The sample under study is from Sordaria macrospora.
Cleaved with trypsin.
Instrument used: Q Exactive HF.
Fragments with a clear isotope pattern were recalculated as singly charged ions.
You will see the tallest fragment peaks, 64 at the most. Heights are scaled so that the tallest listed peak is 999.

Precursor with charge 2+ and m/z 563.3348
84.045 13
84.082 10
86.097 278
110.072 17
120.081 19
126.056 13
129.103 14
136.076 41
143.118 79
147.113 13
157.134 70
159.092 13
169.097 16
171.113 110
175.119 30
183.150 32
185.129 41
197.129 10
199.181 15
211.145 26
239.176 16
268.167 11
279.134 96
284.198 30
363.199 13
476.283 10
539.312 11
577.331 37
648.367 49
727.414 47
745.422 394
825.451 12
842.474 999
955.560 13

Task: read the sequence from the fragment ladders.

Precursor: m/z 563.3348; charge: 2+; neutral mass: 1124.655 Da.

Stepping through the y ions from the C-terminus, beginning from water plus a proton (19.018):
y1 175.119: +156.101 = R
y3 363.199: +188.080 = a gap (could be G + M, or S + T, in either order)
y4 476.283: +113.084 = L/I
y5 577.331: +101.048 = T
y6 648.367: +71.036 = A
y7 745.422: +97.055 = P
y8 842.474: +97.052 = P
y9 955.560: +113.086 = L/I
From: last y ion; to: whole peptide (MH+); difference: 170.10 = a gap (could be A + V, or G + L/I, in either order)

b ions read from the N-terminal end; the starting point is a proton (1.007):
b2 171.113: +170.106 = a gap (could be A + V, or G + L/I, in either order)
b3 284.198: +113.085 = L/I

What the steps support is [170.106 Da]LPPATL[188.080 Da]R; they leave the rest open. L = Leu or Ile.

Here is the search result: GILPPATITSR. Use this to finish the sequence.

Gap 170.106 -> GI (170.106)
Gap 188.080 -> TS (188.080)
The peptide's calculated mass is 1124.655 Da.

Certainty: confident, 99%
Fragment annotation: L/I immonium at 86.10, a2+ at 143.12, int(PA) at 169.10, b2+ at 171.11, y1+ at 175.12, int(LP-CO) at 183.15, int(LP) at 211.15, b3+ at 284.20, y3+ at 363.20, y4+ at 476.28, y5+ at 577.33, y6+ at 648.37, y7-H2O+ at 727.41, y7+ at 745.42, y8-NH3+ at 825.45, y8+ at 842.47, y9+ at 955.56